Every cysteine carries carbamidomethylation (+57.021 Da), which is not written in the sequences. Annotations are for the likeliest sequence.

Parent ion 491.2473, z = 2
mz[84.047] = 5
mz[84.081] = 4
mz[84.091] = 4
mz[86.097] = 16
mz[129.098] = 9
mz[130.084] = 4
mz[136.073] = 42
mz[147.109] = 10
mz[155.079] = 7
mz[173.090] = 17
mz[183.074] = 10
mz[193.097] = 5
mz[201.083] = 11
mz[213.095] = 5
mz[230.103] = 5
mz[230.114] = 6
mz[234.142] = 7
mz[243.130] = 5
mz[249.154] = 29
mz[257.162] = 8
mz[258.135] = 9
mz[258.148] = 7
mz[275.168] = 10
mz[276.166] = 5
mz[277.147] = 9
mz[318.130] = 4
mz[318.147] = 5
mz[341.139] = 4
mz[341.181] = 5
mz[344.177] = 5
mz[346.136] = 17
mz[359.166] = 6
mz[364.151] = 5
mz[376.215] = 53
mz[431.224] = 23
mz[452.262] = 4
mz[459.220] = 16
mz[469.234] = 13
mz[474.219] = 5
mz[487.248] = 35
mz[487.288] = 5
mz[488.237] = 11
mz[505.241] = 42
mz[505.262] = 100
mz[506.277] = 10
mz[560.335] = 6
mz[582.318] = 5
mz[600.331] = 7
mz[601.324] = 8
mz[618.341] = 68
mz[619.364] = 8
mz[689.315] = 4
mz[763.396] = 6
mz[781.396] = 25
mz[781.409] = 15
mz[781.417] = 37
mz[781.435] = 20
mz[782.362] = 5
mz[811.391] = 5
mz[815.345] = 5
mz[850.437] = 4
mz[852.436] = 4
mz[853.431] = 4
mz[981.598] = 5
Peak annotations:
mz,ion
275.17,y2
376.22,y3
505.26,y4
618.34,y5
781.41,y6
852.44,y7
201.08,b2
364.15,b3
130.08,y1-NH3
258.15,y2-NH3
487.25,y4-H2O
488.24,y4-NH3
600.33,y5-H2O
601.32,y5-NH3
763.40,y6-H2O
183.07,b2-H2O
346.14,b3-H2O
459.22,b4-H2O
689.32,b6-H2O
173.09,a2
243.13,int. IE
344.18,int. IET
84.08,immonium K-NH3
86.10,immonium L/I
136.07,immonium Y
Best hit: EAYIETQK (0.99)
Modified residues: none | Bond coverage: 6 of 7 | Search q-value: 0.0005 | Residues the ladder does not order: Q7-K8

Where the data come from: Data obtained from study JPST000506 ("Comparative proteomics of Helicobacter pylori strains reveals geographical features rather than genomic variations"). Conditions of this sample: organism: Helicobacter pylori. Cleaved with trypsin.